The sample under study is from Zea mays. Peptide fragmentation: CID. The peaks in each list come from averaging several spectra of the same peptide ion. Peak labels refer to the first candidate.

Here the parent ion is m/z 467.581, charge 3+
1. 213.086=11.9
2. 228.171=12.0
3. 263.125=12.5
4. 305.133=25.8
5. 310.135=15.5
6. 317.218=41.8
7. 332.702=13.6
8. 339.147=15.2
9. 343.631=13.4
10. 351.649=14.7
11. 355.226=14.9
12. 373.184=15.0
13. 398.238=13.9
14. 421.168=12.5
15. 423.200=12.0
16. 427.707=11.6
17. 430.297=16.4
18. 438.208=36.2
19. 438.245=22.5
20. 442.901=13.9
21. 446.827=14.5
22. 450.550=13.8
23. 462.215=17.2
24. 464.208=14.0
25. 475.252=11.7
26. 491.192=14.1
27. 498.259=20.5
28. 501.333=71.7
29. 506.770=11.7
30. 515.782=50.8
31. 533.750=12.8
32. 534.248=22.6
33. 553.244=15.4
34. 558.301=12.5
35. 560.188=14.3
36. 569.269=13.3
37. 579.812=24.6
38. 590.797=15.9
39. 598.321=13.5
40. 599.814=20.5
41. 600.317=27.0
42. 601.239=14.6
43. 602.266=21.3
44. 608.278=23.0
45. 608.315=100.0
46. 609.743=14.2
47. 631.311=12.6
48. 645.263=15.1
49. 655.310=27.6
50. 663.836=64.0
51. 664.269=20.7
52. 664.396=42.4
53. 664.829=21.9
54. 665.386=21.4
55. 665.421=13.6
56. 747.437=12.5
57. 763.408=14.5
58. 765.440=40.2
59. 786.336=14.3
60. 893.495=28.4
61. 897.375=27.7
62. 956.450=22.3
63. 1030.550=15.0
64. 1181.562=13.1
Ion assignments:
| m/z | ion |
|---|---|
| 317.218 | y3 +GIK |
| 430.297 | y4 +L |
| 501.333 | y5 +A |
| 664.396 | y6 +Y |
| 332.702 | y6 2+ |
| 765.440 | y7 +T |
| 893.495 | y8 +Q |
| 1030.550 | y9 +H |
| 515.782 | y9 2+ |
| 579.812 | y10 2+ +Q |
| 608.315 | y11 2+ +G |
| 747.437 | y7-H2O |
| 438.245 | y8-H2O 2+ |
| 506.770 | y9-H2O 2+ |
| 599.814 | y11-NH3 2+ |
| 663.836 | y12-NH3 2+ |
| 491.192 | b5-NH3 |
| 310.135 | b6-NH3 2+ |
| 533.750 | b10-H2O 2+ |
| 534.248 | b10-NH3 2+ |
| 355.226 | ALGI internal |
| 464.208 | QTYA internal |
| 600.317 | y11-NH3 2+ iso1 |
Plausible peptides: {"GQGQHQTYALGIK": 0.99}
Calculated mass: 1399.7208 Da
Order not shown by the fragments: G1-Q2, G11-K13